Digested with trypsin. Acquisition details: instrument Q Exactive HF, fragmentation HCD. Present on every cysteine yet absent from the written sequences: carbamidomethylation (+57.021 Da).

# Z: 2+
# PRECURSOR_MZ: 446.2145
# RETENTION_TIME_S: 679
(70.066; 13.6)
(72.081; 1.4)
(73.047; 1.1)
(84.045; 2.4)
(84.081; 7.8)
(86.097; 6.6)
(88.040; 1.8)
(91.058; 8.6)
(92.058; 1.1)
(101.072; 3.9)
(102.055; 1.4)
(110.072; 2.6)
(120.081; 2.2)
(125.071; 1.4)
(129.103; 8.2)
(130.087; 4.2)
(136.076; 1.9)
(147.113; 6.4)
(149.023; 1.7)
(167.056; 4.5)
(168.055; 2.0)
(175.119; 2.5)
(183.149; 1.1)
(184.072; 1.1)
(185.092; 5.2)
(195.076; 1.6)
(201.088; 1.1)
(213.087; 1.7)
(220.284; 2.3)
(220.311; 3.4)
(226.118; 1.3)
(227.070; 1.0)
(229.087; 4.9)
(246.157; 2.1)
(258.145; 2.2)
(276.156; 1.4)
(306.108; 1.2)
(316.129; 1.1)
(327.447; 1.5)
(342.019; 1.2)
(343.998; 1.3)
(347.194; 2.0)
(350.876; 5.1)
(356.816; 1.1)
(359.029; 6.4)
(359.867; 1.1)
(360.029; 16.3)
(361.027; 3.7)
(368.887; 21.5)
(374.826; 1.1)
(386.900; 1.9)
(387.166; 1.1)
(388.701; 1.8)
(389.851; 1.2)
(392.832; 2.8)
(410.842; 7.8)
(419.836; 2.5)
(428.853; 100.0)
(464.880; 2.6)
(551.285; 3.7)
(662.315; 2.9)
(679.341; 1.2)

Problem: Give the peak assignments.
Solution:
y1 147.113
y2 276.156
y3 347.194
y5 551.285
y6 679.341
y7²⁺ 388.701
b2 213.087
y1-H2O 129.103
y1-NH3 130.087
y2-H2O 258.145
y6-NH3 662.315
b2-H2O 195.076
a1 88.040
a2 185.092
imm(P) 70.066
imm(E-H2O) 84.045
imm(K-NH3) 84.081
imm(Q) 101.072
imm(E) 102.055
imm(F) 120.081

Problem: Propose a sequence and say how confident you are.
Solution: DPQGFAEK
Match probability: 0.99

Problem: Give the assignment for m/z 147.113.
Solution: m/z 147.113: y1, the last residue (K), charge 1+.

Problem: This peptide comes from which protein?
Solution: Protein SDA1 (SDA1, P53313), residues 338 to 345.

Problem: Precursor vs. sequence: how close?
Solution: Against the calculated m/z of 446.2140, the error is +1.2 ppm.